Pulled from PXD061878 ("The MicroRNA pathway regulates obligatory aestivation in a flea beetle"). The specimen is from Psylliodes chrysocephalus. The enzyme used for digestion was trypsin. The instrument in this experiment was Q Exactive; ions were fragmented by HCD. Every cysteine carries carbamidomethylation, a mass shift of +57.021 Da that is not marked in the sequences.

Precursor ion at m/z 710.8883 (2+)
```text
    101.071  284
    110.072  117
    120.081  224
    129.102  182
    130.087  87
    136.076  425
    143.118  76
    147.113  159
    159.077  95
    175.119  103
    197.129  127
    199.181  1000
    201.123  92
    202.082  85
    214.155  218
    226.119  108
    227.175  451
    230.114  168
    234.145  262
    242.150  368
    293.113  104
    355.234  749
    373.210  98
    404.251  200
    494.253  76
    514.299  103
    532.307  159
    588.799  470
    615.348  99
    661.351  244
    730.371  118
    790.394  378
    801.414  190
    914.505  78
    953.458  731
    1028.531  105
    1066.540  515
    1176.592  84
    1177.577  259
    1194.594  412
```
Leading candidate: IIQLYEEQGISK, probability 99%
Intensity explained: 81% | Backbone bonds with an ion: 9 of 11 | Species: Psylliodes chrysocephalus | Residues the ladder does not order: G9-I10
Fragment annotation:
```text
    101.071  284 [immonium Q]
    110.072  117 [unassigned]
    120.081  224 [unassigned]
    129.102  182 [y1-H2O]
    130.087  87 [y1-NH3]
    136.076  425 [immonium Y]
    143.118  76 [unassigned]
    147.113  159 [y1]
    159.077  95 [unassigned]
    175.119  103 [unassigned]
    197.129  127 [unassigned]
    199.181  1000 [a2]
    201.123  92 [int(IS)]
    202.082  85 [unassigned]
    214.155  218 [int(IQ-CO)]
    226.119  108 [unassigned]
    227.175  451 [b2]
    230.114  168 [unassigned]
    234.145  262 [y2]
    242.150  368 [int(IQ)]
    293.113  104 [int(YE)]
    355.234  749 [b3]
    373.210  98 [unassigned]
    404.251  200 [y4]
    494.253  76 [unassigned]
    514.299  103 [y5-H2O]
    532.307  159 [y5]
    588.799  470 [y10-H2O^2]
    615.348  99 [unassigned]
    661.351  244 [y6]
    730.371  118 [unassigned]
    790.394  378 [y7]
    801.414  190 [unassigned]
    914.505  78 [unassigned]
    953.458  731 [y8]
    1028.531  105 [unassigned]
    1066.540  515 [y9]
    1176.592  84 [y10-H2O]
    1177.577  259 [y10-NH3]
    1194.594  412 [y10]
```